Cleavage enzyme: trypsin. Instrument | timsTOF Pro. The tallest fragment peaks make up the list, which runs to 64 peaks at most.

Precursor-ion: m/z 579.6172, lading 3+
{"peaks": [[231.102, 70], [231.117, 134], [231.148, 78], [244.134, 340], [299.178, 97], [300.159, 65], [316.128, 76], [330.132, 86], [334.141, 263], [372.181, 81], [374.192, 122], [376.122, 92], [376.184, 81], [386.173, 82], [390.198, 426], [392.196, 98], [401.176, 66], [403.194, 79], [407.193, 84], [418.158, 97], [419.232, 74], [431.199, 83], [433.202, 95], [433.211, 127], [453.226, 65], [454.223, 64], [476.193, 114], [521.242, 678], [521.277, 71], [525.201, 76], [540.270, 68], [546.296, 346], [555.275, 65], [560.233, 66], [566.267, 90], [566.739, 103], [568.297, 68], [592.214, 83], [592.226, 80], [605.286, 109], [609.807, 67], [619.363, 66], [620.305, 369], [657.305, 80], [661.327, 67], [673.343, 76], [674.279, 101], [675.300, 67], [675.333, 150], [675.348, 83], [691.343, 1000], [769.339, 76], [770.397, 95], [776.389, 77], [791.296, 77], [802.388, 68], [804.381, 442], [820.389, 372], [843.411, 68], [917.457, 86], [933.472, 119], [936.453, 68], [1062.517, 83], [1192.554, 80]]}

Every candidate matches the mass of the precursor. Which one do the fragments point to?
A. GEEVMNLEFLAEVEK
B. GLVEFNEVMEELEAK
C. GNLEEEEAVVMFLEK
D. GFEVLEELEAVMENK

It's D: GFEVLEELEAVMENK.

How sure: 0.99
Interpreted peaks:
- y3, 390.198
- y4, 521.242
- y5, 620.305
- y6, 691.343
- y7, 820.389
- y8, 933.472
- y9, 1062.517
- b3, 334.141
- b4, 433.211
- b5, 546.296
- b6, 675.333
- b7, 804.381
- b8, 917.457
- y2-NH3, 244.134
- y3-H2O, 372.181
- y6-H2O, 673.343
- y7-H2O, 802.388
- b3-H2O, 316.128
- a7, 776.389
- int(VM), 231.117
- int(EAVM), 431.199